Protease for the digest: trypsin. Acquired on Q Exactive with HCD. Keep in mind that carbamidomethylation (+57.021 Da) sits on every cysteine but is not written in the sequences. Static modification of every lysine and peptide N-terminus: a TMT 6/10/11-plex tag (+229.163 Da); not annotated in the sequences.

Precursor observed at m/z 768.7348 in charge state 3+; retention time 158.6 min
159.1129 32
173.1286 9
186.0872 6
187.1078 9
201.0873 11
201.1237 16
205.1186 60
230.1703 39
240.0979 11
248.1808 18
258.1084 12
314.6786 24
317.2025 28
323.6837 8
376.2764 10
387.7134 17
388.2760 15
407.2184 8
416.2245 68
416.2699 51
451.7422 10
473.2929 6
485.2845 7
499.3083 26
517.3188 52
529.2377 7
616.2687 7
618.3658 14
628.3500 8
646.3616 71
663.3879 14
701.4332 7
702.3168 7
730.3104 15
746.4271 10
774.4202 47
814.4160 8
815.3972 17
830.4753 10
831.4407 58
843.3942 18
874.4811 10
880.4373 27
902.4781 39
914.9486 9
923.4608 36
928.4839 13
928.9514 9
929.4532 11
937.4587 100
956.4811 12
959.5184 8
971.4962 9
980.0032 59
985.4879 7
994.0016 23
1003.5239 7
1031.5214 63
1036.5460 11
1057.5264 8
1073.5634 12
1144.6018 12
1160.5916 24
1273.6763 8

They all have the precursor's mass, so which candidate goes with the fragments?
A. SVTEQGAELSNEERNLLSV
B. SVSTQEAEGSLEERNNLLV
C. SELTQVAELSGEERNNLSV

The answer is A. Matched b and y ions per candidate: 19 for A, 2 for B and 5 for C.

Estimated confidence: 99%
Matched peaks: 205.1186 y2, 701.4332 y6, 830.4753 y7, 959.5184 y8, 1073.5634 y9, 1160.5916 y10, 1273.6763 y11, 317.2025 b1, 416.2699 b2, 517.3188 b3, 646.3616 b4, 774.4202 b5, 831.4407 b6, 902.4781 b7, 1031.5214 b8, 1144.6018 b9, 880.4373 b14^2, 937.4587 b15^2, 994.0016 b16^2, 187.1078 y2-H2O, 499.3083 b3-H2O, 628.3500 b4-H2O, 814.4160 b6-NH3, 928.9514 b15-NH3^2, 985.4879 b16-NH3^2, 388.2760 a2, 618.3658 a4, 746.4271 a5, 874.4811 a7, 1003.5239 a8, 173.1286 VT-CO internal, 186.0872 QG internal, 201.0873 AE internal, 201.1237 VT internal, 240.0979 EQ-H2O internal, 258.1084 EQ internal, 529.2377 NEER internal, 230.1703 tag ion, 929.4532 b15-NH3^2 13C